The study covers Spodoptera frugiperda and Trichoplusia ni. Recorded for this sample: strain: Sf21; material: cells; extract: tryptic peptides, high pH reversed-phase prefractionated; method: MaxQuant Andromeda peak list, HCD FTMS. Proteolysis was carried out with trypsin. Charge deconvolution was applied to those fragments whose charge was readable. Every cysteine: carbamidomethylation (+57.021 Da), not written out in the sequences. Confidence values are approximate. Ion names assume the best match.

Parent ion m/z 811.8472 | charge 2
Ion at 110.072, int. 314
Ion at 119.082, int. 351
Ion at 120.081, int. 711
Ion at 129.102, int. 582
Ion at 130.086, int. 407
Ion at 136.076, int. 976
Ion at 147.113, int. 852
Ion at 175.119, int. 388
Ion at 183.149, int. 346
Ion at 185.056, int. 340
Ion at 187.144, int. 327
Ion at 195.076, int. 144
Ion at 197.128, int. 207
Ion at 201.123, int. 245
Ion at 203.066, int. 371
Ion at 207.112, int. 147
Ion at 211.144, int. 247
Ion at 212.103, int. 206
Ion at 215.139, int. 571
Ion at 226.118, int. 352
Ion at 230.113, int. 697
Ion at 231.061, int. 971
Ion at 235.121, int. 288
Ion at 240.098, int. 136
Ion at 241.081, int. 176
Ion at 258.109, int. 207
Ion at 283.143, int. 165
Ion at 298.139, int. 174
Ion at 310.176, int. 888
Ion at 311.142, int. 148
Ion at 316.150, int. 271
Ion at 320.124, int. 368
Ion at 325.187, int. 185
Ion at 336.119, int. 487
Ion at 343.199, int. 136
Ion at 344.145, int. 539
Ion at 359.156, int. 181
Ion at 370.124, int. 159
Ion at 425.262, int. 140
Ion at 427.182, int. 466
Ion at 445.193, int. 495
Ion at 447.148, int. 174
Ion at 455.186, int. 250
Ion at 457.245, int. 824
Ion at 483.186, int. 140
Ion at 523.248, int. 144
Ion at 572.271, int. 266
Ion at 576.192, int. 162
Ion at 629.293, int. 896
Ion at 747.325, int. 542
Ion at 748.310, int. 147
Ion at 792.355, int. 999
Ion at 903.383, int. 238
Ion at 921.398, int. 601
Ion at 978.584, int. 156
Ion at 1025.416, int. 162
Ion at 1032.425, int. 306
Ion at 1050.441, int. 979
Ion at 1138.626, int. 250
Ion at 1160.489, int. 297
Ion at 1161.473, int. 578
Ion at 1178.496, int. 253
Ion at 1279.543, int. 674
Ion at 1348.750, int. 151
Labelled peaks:
792.355 y6
1050.441 y8
136.076 immonium Y
231.061 b2
629.293 y5
310.176 y2
147.113 y1
457.245 y3
120.081 immonium F
230.113 int(TQ)
1279.543 y10
921.398 y7
129.102 y1-H2O
1161.473 y9-NH3
215.139 int(IT)
344.145 b3
445.193 b4
336.119 int(YGD)
427.182 b4-H2O
130.086 y1-NH3
203.066 a2
320.124 int(GDF)
187.144 int(IT-CO)
1032.425 y8-H2O
1160.489 y9-H2O
316.150 a3
572.271 y4
1178.496 y9
903.383 y7-H2O
258.109 int(QE)
197.128 int(IT-H2O)
212.103 int(TQ-H2O)
325.187 int(ITQ-H2O)
359.156 int(TQE)
283.143 int(FY-CO)
311.142 int(FY)
483.186 int(YGDF)
343.199 int(ITQ)
240.098 int(QE-H2O)
Putative peptide: DDITQEEYGDFYK (prob. 99%)
PTMs: none; Formula: C72H99N15O28; Calculated monoisotopic mass: 1621.6784 Da; Mass error: +0.9 ppm; Explained intensity: 76%; Cleavages seen: 11 of 12; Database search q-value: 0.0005